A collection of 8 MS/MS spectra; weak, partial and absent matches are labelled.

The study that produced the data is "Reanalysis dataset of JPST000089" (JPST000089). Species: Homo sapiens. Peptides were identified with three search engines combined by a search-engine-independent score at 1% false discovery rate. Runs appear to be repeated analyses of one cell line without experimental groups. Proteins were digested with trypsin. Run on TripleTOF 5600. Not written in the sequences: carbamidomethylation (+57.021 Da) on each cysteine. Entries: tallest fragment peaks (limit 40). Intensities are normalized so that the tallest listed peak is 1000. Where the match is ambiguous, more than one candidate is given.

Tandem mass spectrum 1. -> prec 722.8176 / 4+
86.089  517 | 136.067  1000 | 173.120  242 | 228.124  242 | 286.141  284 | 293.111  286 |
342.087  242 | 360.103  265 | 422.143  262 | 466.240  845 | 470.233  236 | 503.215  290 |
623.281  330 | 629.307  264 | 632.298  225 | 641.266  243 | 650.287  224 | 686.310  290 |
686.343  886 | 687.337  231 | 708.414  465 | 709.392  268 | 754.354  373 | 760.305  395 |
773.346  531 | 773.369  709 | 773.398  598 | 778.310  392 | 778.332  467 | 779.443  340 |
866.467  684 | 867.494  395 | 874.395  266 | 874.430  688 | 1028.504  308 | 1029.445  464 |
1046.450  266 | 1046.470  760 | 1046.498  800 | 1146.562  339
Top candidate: QVYEEEYGSSLEDDVVGDTSGYYQR (0.90)
Precursor error: +3.6 ppm | Explained intensity: 25% | From protein: Annexin A5 (ANXA5, P08758) | Position in protein: 127-151 | Species: Homo sapiens | Neutral mass: 2887.241 Da
Peaks accounted for: y3 at 466.240, y4 at 629.307, y6 at 773.369, y7 at 874.395, y9 at 1046.450, b6 at 778.332, y9-NH3 at 1029.445, b4-NH3 at 503.215, b6-H2O at 760.305, internal EDD at 360.103

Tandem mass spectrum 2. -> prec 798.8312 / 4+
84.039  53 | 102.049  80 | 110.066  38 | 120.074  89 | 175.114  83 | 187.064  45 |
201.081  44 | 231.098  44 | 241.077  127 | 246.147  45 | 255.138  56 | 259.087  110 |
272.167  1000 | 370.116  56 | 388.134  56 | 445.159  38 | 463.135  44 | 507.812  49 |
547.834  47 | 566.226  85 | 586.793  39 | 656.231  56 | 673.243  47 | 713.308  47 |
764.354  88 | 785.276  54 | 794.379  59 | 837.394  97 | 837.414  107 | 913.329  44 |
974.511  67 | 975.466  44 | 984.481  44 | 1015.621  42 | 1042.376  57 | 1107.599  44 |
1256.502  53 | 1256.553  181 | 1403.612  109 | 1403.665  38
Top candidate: ENENGEEEEEEAEFGEEDLFHQQGDPR (0.60)
Neutral mass: 3191.296 Da
Peaks accounted for: y2 at 272.167, y7 at 837.394, y8 at 984.481, y13++ at 764.354, b6 at 673.243, b8-H2O at 913.329, b9-H2O at 1042.376, internal EEE at 388.134, internal GEEE at 445.159

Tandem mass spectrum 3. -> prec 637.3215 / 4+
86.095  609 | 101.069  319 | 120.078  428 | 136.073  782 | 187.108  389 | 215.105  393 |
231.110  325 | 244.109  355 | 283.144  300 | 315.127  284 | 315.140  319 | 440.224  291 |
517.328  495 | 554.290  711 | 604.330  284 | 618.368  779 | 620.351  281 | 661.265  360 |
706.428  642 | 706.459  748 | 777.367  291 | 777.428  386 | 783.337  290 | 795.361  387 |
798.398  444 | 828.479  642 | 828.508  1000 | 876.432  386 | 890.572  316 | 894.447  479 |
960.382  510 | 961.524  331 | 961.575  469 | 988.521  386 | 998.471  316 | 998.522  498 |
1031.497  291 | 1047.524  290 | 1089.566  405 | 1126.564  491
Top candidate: EEGSAHLAVPGVYFTCPLTGATLR (0.90)
Precursor error: -2.6 ppm | Explained intensity: 34% | From protein: UBX domain-containing protein 6 (UBXN6, Q9BZV1) | Position in protein: 110-133 | Species: Homo sapiens | Neutral mass: 2545.257 Da
Peaks accounted for: y6 at 618.368, y8 at 828.508, y9 at 988.521, y10 at 1089.566, b8 at 795.361, b9 at 894.447, b8-H2O at 777.367, b9-H2O at 876.432, immonium L/I at 86.095, immonium F at 120.078, immonium Y at 136.073

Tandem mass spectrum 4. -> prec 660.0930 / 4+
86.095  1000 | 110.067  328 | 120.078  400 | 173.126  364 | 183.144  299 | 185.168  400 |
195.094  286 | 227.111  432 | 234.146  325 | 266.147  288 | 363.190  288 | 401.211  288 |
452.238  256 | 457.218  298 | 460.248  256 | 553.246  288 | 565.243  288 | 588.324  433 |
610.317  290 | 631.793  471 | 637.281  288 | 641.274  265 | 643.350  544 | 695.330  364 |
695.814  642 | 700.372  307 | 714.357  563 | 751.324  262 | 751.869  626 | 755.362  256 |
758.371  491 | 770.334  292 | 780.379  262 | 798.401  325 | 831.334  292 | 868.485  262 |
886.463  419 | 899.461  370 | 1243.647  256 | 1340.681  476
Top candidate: LVVLDEELEGISPDELKDELPER (0.90)
Precursor error: -0.1 ppm | Explained intensity: 28% | From protein: Glia maturation factor beta (GMFB, P60983) | Position in protein: 42-64 | Species: Homo sapiens | Neutral mass: 2636.343 Da
Peaks accounted for: y3 at 401.211, y5 at 643.350, y6 at 758.371, y7 at 886.463, y11 at 1340.681, y12++ at 714.357, a2 at 185.168, immonium L/I at 86.095

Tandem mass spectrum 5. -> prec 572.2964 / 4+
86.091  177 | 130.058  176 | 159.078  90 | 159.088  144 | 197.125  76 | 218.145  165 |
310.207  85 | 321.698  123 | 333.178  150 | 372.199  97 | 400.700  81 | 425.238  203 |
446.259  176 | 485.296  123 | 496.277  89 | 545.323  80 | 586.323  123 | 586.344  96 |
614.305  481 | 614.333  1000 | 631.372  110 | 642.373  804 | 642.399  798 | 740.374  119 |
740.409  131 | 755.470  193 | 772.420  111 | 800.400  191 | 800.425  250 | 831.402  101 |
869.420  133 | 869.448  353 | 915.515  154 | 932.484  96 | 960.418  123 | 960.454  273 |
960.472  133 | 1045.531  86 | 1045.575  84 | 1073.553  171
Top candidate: VPLADM[+15.9949]PHAPIGLYFDTVADK (0.85)
Precursor error: +7.1 ppm | Explained intensity: 7% | From protein: Dual specificity protein phosphatase 14 (DUSP14, O95147) | Position in protein: 76-96 | Species: Homo sapiens | Neutral mass: 2285.156 Da
Peaks accounted for: y3 at 333.178, b2 at 197.125, b3 at 310.207, b5 at 496.277, b7 at 740.374, b10 at 1045.531

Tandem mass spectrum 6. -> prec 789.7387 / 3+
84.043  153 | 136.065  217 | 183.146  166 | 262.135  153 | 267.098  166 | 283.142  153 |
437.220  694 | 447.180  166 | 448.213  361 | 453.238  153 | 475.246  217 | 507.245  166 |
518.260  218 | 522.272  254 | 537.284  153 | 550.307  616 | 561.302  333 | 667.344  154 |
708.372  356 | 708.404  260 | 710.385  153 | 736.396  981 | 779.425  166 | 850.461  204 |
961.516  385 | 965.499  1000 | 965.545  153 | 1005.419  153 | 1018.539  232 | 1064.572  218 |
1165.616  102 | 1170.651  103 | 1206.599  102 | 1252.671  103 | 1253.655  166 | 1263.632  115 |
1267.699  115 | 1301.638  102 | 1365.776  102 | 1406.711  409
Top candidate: YFRVQDSPGRLSPFIENVDK (0.90)
Precursor error: -3.2 ppm | Explained intensity: 24% | From protein: Very large A-kinase anchor protein (CRYBG3, Q68DQ2) | Position in protein: 2266-2285 | Species: Homo sapiens | Neutral mass: 2366.194 Da
Peaks accounted for: y2 at 262.135, y4 at 475.246, y8 at 961.516, y13++ at 736.396, b10 at 1206.599, b12 at 1406.711, a2 at 283.142

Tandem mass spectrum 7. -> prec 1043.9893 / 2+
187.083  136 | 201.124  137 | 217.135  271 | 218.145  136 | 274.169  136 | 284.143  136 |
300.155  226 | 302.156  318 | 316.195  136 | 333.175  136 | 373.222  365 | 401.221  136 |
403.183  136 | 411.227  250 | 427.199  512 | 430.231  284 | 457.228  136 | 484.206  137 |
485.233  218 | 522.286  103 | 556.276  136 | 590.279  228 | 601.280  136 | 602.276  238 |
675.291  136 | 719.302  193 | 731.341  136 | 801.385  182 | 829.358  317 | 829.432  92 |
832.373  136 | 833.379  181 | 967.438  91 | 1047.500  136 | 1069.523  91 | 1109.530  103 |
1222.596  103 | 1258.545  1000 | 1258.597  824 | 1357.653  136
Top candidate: GPFVEAEVPDVDLECPDAK (0.90)
Precursor error: +3.6 ppm | Explained intensity: 38% | From protein: Neuroblast differentiation-associated protein AHNAK (AHNAK, Q09666) | Position in protein: 1819-1837 | Species: Homo sapiens | Neutral mass: 2085.964 Da
Peaks accounted for: y3 at 333.175, y4 at 430.231, y6 at 719.302, y7 at 832.373, y11 at 1258.545, y12 at 1357.653, b4 at 401.221, y2-NH3 at 201.124, b3-H2O at 284.143, a4 at 373.222, internal VEA at 300.155, internal VPDV at 411.227, internal VDLE at 457.228

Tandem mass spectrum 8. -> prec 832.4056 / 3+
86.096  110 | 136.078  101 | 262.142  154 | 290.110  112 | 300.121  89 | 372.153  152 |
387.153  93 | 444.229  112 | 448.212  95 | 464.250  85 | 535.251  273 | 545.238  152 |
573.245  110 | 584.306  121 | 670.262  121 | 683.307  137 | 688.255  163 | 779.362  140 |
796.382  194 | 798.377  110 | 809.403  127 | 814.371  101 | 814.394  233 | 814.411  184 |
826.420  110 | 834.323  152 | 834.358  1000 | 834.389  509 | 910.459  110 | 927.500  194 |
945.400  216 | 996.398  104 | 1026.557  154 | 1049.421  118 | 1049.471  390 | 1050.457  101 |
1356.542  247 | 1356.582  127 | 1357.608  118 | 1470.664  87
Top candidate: ISIENEQLVIGSYSQPSDSWDK (0.90)
Precursor error: +3.4 ppm | Explained intensity: 50% | From protein: Twinfilin-1 (TWF1, Q12792) | Position in protein: 30-51 | Species: Homo sapiens | Neutral mass: 2494.195 Da
Peaks accounted for: y2 at 262.142, y3 at 448.212, y4 at 535.251, y7 at 834.358, y9 at 1049.471, y12 at 1356.582, b7 at 814.394, b9 at 1026.557, y8-NH3 at 945.400, b7-H2O at 796.382, b8-NH3 at 910.459, internal PSD at 300.121, internal NEQ at 372.153, internal PSDS at 387.153, immonium L/I at 86.096, immonium Y at 136.078